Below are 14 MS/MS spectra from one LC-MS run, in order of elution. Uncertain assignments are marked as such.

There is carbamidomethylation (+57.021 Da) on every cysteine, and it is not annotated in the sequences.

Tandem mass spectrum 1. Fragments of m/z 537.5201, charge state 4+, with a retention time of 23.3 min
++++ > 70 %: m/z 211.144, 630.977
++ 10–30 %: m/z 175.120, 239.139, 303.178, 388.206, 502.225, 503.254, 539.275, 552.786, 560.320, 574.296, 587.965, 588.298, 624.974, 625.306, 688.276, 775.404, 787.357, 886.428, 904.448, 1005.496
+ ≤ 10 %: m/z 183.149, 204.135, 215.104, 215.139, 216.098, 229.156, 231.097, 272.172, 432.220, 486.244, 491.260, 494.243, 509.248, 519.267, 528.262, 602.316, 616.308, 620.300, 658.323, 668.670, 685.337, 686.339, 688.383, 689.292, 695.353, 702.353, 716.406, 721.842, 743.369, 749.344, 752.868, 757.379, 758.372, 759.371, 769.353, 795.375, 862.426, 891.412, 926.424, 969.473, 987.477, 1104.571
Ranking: {"[Carbamyl]-TIETRNGEVVTESQKEQR": "75%"}
What each peak is:
- y1+, 175.12
- y2+, 303.18
- y6++, 388.21
- y3+, 432.22
- y8-H2O++, 494.24
- y8++, 503.25
- y9++, 552.79
- y4+, 560.32
- y10++, 602.32
- b17+++, 658.32
- y12++, 695.35
- b13-NH3++, 721.84
- y13-H2O++, 743.37
- b6+, 758.37
- y6+, 775.40
- y7+, 904.45
- b8-H2O+, 926.42
- y8-H2O+, 987.48
- y8+, 1005.50
- y9+, 1104.57

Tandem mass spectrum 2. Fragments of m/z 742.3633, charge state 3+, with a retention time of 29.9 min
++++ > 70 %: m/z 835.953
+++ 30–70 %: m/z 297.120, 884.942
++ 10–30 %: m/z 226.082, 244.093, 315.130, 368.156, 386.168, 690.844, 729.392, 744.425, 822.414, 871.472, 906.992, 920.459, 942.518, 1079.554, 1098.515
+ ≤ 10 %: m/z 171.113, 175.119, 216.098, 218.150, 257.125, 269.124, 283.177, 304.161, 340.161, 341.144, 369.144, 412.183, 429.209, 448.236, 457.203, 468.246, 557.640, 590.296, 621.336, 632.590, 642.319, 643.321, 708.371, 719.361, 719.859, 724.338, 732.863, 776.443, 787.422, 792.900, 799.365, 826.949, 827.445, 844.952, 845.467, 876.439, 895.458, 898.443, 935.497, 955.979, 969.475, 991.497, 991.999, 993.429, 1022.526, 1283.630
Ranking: {"ENAAAPSPVRAPAPS[Phospho]PAKEER": "98%"}
What each peak is:
- y1+, 175.12
- a2+, 216.10
- b2-H2O+, 226.08
- b2+, 244.09
- NAA internal, 257.13
- b3-H2O+, 297.12
- y2+, 304.16
- b3+, 315.13
- b4-H2O+, 368.16
- b4-NH3+, 369.14
- b4+, 386.17
- a5+, 429.21
- y8-H3PO4++, 448.24
- b5+, 457.20
- y6+, 729.39
- y15-H3PO4++, 787.42
- y14++, 792.90
- y16-H3PO4++, 835.95
- y17-H3PO4++, 871.47
- y16++, 884.94
- y8-H3PO4+, 895.46
- y18-H3PO4++, 906.99
- y17++, 920.46
- y19-H3PO4++, 942.52
- y18++, 955.98
- y19++, 991.50
- y19++ iso1, 992.00

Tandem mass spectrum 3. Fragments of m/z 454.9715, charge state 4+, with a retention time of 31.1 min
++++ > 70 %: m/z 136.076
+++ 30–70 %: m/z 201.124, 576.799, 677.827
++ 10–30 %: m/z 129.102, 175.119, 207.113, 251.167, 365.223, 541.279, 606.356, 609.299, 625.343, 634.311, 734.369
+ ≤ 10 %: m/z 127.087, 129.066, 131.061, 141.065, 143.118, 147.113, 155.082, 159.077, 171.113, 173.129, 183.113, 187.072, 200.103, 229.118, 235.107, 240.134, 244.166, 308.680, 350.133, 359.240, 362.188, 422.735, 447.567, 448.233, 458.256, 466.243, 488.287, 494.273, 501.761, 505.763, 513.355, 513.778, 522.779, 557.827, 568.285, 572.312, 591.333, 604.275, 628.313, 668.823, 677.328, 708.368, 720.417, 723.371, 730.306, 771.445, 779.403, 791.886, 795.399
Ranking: {"YADLSDAANRN[Deamidated]HEALR": "50%", "YADLSDAAN[Deamidated]RNHEALR": "45%"}
The site of the modification is ambiguous.
What each peak is (best match):
- immonium Y, 136.08
- AD-CO internal, 159.08
- LS-CO internal, 173.13
- y1+, 175.12
- LS-H2O internal, 183.11
- AD internal, 187.07
- LS internal, 201.12
- a2+, 207.11
- DL internal, 229.12
- b2+, 235.11
- b3+, 350.13
- y3+, 359.24
- y4+, 488.29
- y8++, 505.76
- y9++, 541.28
- y10-NH3++, 568.29
- y10++, 576.80
- y5+, 625.34
- y11++, 634.31
- y12-H2O++, 668.82
- y12++, 677.83
- y13++, 734.37
- y14++, 791.89

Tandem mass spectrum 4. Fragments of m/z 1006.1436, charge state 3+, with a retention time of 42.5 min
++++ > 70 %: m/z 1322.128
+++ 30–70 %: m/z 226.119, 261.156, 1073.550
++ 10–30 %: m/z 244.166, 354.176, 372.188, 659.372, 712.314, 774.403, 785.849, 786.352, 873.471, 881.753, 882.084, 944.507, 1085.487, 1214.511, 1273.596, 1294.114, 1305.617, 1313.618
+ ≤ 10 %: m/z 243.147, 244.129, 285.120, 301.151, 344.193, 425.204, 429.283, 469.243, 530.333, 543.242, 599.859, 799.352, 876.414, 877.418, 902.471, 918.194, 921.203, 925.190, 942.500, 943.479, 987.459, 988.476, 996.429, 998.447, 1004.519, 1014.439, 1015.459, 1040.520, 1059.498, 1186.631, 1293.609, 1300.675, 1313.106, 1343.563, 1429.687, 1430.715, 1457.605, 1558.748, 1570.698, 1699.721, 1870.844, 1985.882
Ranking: {"NLGSGSPKPRQKFCGM[Oxidation]FCPVEGSSENK isolated at M+2": "60%"}
What each peak is:
- y2-H2O+, 243.15
- y2-NH3+, 244.13
- y2+, 261.16
- a4+, 344.19
- b4-H2O+, 354.18
- b4+, 372.19
- y8++, 425.20
- y22++, 1293.61
- y22++ iso1, 1294.11
- b24++, 1313.11
- b24++ iso1, 1313.62
- y13+, 1457.61

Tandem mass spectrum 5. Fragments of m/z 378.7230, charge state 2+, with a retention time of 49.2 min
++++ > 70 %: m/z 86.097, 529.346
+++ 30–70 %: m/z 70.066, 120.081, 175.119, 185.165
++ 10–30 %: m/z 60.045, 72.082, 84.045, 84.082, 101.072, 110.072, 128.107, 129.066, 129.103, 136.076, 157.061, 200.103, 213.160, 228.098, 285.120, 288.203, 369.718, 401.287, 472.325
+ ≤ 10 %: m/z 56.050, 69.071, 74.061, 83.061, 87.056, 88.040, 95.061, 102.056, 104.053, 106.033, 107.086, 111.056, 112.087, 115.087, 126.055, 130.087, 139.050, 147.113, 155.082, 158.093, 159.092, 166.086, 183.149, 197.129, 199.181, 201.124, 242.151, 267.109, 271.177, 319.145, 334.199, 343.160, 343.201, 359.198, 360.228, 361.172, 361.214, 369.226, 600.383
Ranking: {"[Formyl]-AGAGALLR": "85%"}
What each peak is:
- immonium L/I, 86.10
- immonium R-NH3, 112.09
- a2+, 129.07
- b2-H2O+, 139.05
- b2+, 157.06
- y1-NH3+, 158.09
- y1+, 175.12
- a3+, 200.10
- b3+, 228.10
- GAL internal, 242.15
- b4-H2O+, 267.11
- y2-NH3+, 271.18
- b4+, 285.12
- y2+, 288.20
- prec-H2O++, 369.72
- y3+, 401.29
- y4+, 472.33
- y5+, 529.35
- y6+, 600.38

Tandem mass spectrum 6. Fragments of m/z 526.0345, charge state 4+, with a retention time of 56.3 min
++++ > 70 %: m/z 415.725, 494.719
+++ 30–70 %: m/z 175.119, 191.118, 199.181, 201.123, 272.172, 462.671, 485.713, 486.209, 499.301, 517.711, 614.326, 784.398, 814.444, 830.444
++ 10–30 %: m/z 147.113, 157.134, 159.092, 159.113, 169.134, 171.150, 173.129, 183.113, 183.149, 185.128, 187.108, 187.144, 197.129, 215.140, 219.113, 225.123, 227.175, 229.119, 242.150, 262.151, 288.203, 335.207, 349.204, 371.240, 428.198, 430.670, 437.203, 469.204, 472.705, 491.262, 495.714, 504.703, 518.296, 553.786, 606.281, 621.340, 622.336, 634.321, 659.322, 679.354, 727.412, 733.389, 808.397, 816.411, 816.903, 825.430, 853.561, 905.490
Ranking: {"LQLLSNLFHGM[Oxidation]DKNTPVR isolated at M+2": "45%"}
What each peak is:
- y1+, 175.12
- b2-NH3+, 225.12
- b2+, 242.15
- y6-NH3++, 349.20
- y3+, 371.24
- y11++, 659.32
- y14-CH4SO++, 784.40
- y14++, 816.41

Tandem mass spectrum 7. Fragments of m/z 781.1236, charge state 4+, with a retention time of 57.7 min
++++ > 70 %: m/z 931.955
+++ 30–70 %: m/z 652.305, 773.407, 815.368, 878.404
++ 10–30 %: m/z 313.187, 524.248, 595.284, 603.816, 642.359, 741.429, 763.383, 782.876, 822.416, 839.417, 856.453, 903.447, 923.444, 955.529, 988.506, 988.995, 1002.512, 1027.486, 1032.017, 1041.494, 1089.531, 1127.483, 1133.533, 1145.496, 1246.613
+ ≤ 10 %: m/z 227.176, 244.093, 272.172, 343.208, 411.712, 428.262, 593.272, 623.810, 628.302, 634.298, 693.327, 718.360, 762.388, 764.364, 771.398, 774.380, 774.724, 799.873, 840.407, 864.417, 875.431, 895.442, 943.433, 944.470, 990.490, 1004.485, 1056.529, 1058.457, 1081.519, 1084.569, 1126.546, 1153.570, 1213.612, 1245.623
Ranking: {"HSAEVAGYQDSIGQLENDLRN[Deamidated]TKSEMAR isolated at M+1": "90%"}
What each peak is:
- QD internal, 244.09
- y7++, 411.71
- b5+, 524.25
- y5+, 593.27
- b6+, 595.28
- y10++, 603.82
- b7-H2O+, 634.30
- b7+, 652.31
- y12++, 718.36
- y13++, 782.88
- b8+, 815.37
- y7+, 822.42
- y14++, 839.42
- y15++, 903.45
- y16-NH3++, 923.44
- y16++, 931.96
- b9+, 943.43
- y17++, 988.51
- y18++, 1032.02
- b10+, 1058.46
- y19++, 1089.53
- b11-H2O+, 1127.48
- b11+, 1145.50
- y20++, 1153.57

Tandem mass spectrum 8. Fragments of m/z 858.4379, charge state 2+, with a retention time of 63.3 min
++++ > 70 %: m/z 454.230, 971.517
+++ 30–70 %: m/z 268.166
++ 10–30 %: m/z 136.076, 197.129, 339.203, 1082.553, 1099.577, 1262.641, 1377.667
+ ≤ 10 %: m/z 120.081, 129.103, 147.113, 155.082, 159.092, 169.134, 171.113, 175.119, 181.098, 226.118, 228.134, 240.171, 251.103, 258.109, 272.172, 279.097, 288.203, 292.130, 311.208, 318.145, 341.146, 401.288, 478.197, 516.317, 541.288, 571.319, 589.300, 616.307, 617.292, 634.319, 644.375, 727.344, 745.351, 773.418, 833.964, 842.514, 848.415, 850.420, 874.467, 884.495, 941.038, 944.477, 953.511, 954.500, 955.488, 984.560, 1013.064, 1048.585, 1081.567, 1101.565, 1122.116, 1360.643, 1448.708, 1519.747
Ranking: {"[Delta:H(2)C(2)]-IGAADYQPTEQDILR": "90%"}
What each peak is:
- immonium Y, 136.08
- a2+, 169.13
- y1+, 175.12
- b2+, 197.13
- QP internal, 226.12
- a3+, 240.17
- DY-CO internal, 251.10
- EQ internal, 258.11
- b3+, 268.17
- DY internal, 279.10
- y2+, 288.20
- YQ internal, 292.13
- a4+, 311.21
- b4+, 339.20
- y3+, 401.29
- b5+, 454.23
- ADYQ internal, 478.20
- y4+, 516.32
- y9-H2O++, 541.29
- a6+, 589.30
- b6+, 617.29
- y5+, 644.38
- b7-H2O+, 727.34
- b7+, 745.35
- y6+, 773.42
- y7+, 874.47
- y8-H2O+, 953.51
- y8+, 971.52
- y9-H2O+, 1081.57
- y9-NH3+, 1082.55
- y9+, 1099.58
- y10+, 1262.64
- y11-NH3+, 1360.64
- y11+, 1377.67
- y12+, 1448.71
- y13+, 1519.75

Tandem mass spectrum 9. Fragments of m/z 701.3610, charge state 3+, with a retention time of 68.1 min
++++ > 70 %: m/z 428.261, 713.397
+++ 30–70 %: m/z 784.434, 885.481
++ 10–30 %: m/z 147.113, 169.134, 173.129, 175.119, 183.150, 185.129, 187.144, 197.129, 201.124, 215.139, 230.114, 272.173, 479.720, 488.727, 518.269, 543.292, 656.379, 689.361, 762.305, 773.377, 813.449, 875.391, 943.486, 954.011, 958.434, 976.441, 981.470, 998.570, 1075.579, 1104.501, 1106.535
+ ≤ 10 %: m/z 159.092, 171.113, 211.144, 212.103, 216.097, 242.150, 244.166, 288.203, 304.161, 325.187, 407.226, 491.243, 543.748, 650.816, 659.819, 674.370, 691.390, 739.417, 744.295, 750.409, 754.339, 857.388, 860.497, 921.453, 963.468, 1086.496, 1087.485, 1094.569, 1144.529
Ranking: {"[Acetyl]-KACGDSTLTQITAGLDPVGR": "85%"}
What each peak is:
- PV-CO internal, 169.13
- b1+, 171.11
- y1+, 175.12
- TL-CO internal, 187.14
- PV internal, 197.13
- TQ-H2O internal, 212.10
- TL internal, 215.14
- TQ internal, 230.11
- b2+, 242.15
- y4+, 428.26
- b9-H2O++, 479.72
- b9++, 488.73
- y5+, 543.29
- b10-H2O++, 543.75
- b12-H2O++, 650.82
- y6+, 656.38
- b12++, 659.82
- y7+, 713.40
- b7-H2O+, 744.30
- b7+, 762.31
- y8+, 784.43
- b8-H2O+, 857.39
- b8+, 875.39
- y9+, 885.48
- b9-H2O+, 958.43
- b9+, 976.44
- y10+, 998.57
- b10-H2O+, 1086.50
- b10-NH3+, 1087.49
- b10+, 1104.50

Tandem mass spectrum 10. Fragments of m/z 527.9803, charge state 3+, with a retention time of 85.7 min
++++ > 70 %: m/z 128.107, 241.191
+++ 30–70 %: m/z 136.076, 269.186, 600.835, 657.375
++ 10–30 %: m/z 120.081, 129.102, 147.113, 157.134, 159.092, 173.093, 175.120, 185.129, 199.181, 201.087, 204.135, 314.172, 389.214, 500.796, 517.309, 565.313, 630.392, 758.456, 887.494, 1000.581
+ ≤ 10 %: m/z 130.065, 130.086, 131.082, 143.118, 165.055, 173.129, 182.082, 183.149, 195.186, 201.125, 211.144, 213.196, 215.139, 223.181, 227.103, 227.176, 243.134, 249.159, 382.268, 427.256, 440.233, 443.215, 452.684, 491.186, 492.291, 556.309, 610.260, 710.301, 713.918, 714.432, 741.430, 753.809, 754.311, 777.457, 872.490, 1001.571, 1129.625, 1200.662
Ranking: {"[Acetyl]-ILLAELEQLKGQGK": "80%"}
What each peak is:
- a1+, 128.11
- y1-H2O+, 129.10
- y1-NH3+, 130.09
- y1+, 147.11
- LA-CO internal, 157.13
- AE-CO internal, 173.09
- LA internal, 185.13
- LL-CO internal, 199.18
- AE internal, 201.09
- y2+, 204.14
- EL-CO internal, 215.14
- LL internal, 227.18
- a2+, 241.19
- EL internal, 243.13
- b2+, 269.19
- LAE internal, 314.17
- b3+, 382.27
- y4+, 389.21
- LLAE internal, 427.26
- AELE internal, 443.22
- y9++, 500.80
- y5+, 517.31
- y10-H2O++, 556.31
- y10++, 565.31
- y11++, 600.84
- y6+, 630.39
- y12++, 657.38
- y13++, 713.92
- y7-NH3+, 741.43
- y7+, 758.46
- y8+, 887.49
- y9+, 1000.58
- y10+, 1129.63
- y11+, 1200.66

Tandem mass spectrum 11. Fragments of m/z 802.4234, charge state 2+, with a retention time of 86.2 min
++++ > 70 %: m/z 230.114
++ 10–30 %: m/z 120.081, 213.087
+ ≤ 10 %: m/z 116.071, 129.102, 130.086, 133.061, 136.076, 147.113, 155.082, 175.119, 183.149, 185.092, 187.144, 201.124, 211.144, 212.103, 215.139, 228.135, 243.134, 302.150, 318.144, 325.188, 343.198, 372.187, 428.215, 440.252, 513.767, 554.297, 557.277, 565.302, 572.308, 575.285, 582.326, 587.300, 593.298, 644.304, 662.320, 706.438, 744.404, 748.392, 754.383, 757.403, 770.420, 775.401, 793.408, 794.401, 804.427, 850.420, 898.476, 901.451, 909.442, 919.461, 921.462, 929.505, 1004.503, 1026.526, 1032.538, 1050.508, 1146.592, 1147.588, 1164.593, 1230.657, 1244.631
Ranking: {"FSTSGLSISGLNPLPN": "90%"}
What each peak is:
- immonium F, 120.08
- y1+, 133.06
- PL-CO internal, 183.15
- LS internal, 201.12
- PL internal, 211.14
- y2-H2O+, 212.10
- y2-NH3+, 213.09
- LN internal, 228.14
- y2+, 230.11
- b3-H2O+, 318.14
- y3-H2O+, 325.19
- y3+, 343.20
- SGLN internal, 372.19
- y4+, 440.25
- y5+, 554.30
- a6+, 565.30
- b6-H2O+, 575.29
- b6+, 593.30
- b7-H2O+, 662.32
- b8-H2O+, 775.40
- b8+, 793.41
- y8-NH3+, 794.40
- b10-H2O+, 919.46
- b11-H2O+, 1032.54
- b12-H2O+, 1146.59
- b12-H2O+ iso1, 1147.59
- b12+, 1164.59
- b13-NH3+, 1244.63

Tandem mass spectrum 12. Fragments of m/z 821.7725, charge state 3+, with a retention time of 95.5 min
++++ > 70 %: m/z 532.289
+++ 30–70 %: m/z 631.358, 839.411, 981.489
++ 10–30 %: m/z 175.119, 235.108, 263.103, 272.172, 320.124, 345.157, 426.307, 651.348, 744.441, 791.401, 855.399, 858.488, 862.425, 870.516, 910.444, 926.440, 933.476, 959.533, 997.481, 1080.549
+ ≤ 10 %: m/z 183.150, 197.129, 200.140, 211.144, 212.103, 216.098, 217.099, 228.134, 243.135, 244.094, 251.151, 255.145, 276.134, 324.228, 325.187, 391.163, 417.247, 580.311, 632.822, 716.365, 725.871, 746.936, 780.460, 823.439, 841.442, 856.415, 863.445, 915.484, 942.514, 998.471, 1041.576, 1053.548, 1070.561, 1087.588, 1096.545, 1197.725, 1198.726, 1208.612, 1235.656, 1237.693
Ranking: {"ALKLPNLVDM[Oxidation]AAQVAAGMAYIER isolated at M+2": "90%", "ALKLPN[Deamidated]LVDM[Oxidation]AAQVAAGMAYIER isolated at M+1": "5%"}
The 1 Da shift has two readings: isotope or deamidation.
What each peak is (best match):
- y1+, 175.12
- LPN internal, 325.19
- y3+, 417.25
- b4+, 426.31
- y4+, 580.31
- y5+, 651.35
- y7+, 839.41
- y16++, 856.42
- y8+, 910.44
- y9+, 981.49
- b21-H2O++, 1070.56
- y10+, 1080.55
- y11+, 1208.61

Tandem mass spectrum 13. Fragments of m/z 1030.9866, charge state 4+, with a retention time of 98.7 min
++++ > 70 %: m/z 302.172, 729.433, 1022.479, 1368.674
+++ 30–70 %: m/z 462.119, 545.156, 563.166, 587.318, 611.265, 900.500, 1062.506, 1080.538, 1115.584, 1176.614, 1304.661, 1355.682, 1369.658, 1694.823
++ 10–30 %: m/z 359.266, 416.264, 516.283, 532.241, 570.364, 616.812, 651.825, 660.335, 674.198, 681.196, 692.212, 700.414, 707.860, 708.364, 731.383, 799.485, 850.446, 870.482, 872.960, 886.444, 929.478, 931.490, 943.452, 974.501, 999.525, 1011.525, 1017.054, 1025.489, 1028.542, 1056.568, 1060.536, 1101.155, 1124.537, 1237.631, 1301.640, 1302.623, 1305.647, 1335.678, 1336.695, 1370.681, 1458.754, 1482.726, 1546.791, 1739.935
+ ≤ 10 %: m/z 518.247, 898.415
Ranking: {"GPVYVACQFPISLLQACSGM[Oxidation]NDPDFGYSQGNPCILVK isolated at M+2": "80%", "GPVYVACQFPISLLQACSGM[Oxidation]N[Deamidated]DPDFGYSQGNPCILVK isolated at M+1": "10%"}
The 1 Da shift has two readings: isotope or deamidation.
What each peak is (best match):
- y3+, 359.27
- b5+, 516.28
- b6+, 587.32
- y6+, 729.43
- y8+, 900.50
- y9-NH3+, 1011.53
- b9+, 1022.48
- y10+, 1115.58
- b12-H2O+, 1301.64
- b12-NH3+, 1302.62
- y12+, 1335.68
- y13+, 1482.73
- y15+, 1694.82

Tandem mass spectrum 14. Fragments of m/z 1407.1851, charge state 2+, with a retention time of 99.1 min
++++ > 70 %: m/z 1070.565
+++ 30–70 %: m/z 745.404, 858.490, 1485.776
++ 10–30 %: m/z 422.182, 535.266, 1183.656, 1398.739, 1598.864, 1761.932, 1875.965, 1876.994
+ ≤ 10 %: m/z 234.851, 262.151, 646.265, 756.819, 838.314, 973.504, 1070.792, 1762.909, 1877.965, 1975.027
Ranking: {"GFSSTDGDAVNYISSQLPDLPILCSR isolated at M+1": "99%"}
What each peak is:
- y2+, 262.15
- y3+, 422.18
- y4+, 535.27
- y6+, 745.40
- b9+, 838.31
- y7+, 858.49
- y8+, 973.50
- y9+, 1070.57
- y10+, 1183.66
- y12+, 1398.74
- y13+, 1485.78
- y14+, 1598.86
- y15+, 1761.93
- y16+, 1875.97
- y17+, 1975.03

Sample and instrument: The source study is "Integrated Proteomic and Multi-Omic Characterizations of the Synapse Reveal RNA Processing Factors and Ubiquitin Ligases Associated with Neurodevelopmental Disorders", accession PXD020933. The study covers Homo sapiens and Mus musculus. The study maps the composition of the excitatory synapse by proteomics of postsynaptic density (PSD) preparations from human iPSC-derived induced neurons and third-trimester fetal human cortex. It also maps the interactors of the neurodevelopmental disorder proteins CUL3 and DDX3X by immunoprecipitation from adult mouse cortex, with IgG as control. PSD fractionation (sucrose/Triton/deoxycholate) or antibody immunoprecipitation from cortex lysate; SDS-PAGE, gel slices trypsin-digested, peptides extracted, stage-tip desalting; nanoLC (EASY-nLC1200) on Q Exactive Plus Orbitrap. Experimental condition: strain: hiPSC-derived induced neurons; material: induced neurons; time: 3 weeks; extract: postsynaptic density fraction. The protease used was trypsin. The fragmentation method was HCD.